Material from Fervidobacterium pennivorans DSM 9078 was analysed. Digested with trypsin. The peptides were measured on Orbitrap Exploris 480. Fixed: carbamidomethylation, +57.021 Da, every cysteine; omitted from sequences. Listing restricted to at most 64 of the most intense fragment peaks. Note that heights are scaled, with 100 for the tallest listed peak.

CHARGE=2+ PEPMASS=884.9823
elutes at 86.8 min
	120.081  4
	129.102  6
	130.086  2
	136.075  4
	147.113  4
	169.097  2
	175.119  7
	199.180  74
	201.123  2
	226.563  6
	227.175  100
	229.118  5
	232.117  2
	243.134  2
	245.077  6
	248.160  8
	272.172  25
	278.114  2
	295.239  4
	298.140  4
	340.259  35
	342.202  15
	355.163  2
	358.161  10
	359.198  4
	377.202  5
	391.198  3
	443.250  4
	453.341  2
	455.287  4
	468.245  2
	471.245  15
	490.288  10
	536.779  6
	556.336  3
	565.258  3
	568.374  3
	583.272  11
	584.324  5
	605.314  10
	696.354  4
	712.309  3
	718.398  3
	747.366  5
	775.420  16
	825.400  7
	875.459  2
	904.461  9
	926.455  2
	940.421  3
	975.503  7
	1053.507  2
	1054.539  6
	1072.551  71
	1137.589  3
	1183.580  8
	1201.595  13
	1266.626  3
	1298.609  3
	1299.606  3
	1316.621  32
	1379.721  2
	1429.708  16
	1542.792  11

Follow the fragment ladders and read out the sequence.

The 2+ precursor at m/z 884.9823 corresponds to a neutral mass of 1767.950 Da.

y-ion ladder, read starting at the C-terminus, from H2O plus a proton (19.018):
y1 147.113: +128.095 = K
y2 248.160: +101.047 = T
y3 377.202: +129.042 = E
y4 490.288: +113.086 = L/I
y5 605.314: +115.026 = D
y6 718.398: +113.084 = L/I
y7 775.420: +57.022 = G
y8 904.461: +129.041 = E
y9 975.503: +71.042 = A
y10 1072.551: +97.048 = P
y11 1201.595: +129.044 = E
y12 1316.621: +115.026 = D
y13 1429.708: +113.087 = L/I
y14 1542.792: +113.084 = L/I
From the last y ion to the whole peptide (MH+): 226.17 = tentatively L/I + L/I

b ladder from the N-terminus, baseline proton = 1.007:
b2 227.175: +226.168 = tentatively L/I + L/I
b3 340.259: +113.084 = L/I
b4 453.341: +113.082 = L/I
b5 568.374: +115.033 = D

Combined: <226.168>LLDEPAEGLDLETK. These steps give only the mass of each gap. Any L could be I.

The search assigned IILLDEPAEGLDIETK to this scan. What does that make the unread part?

226.168: II, 226.168 by calculation
The whole peptide comes to 1767.951 Da, against 1767.950 measured.

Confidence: 99%
Annotation:
| m/z | ion |
|---|---|
| 129.102 | y1-H2O+ |
| 130.086 | y1-NH3+ |
| 147.113 | y1+ |
| 169.097 | int(PA) |
| 199.180 | a2+ |
| 201.123 | int(LD-CO) |
| 227.175 | b2+ |
| 229.118 | int(LD) |
| 243.134 | int(IE) |
| 245.077 | int(DE) |
| 248.160 | y2+ |
| 298.140 | int(EPA) |
| 340.259 | b3+ |
| 342.202 | int(LLD) |
| 355.163 | int(PAEG) |
| 358.161 | int(LDE) |
| 377.202 | y3+ |
| 453.341 | b4+ |
| 455.287 | int(ILLD) |
| 468.245 | int(PAEGL) |
| 471.245 | int(LLDE) |
| 490.288 | y4+ |
| 536.779 | y10++ |
| 568.374 | b5+ |
| 583.272 | int(PAEGLD) |
| 605.314 | y5+ |
| 718.398 | y6+ |
| 775.420 | y7+ |
| 904.461 | y8+ |
| 975.503 | y9+ |
| 1054.539 | y10-H2O+ |
| 1072.551 | y10+ |
| 1183.580 | y11-H2O+ |
| 1201.595 | y11+ |
| 1298.609 | y12-H2O+ |
| 1299.606 | y12-NH3+ |
| 1316.621 | y12+ |
| 1429.708 | y13+ |
| 1542.792 | y14+ |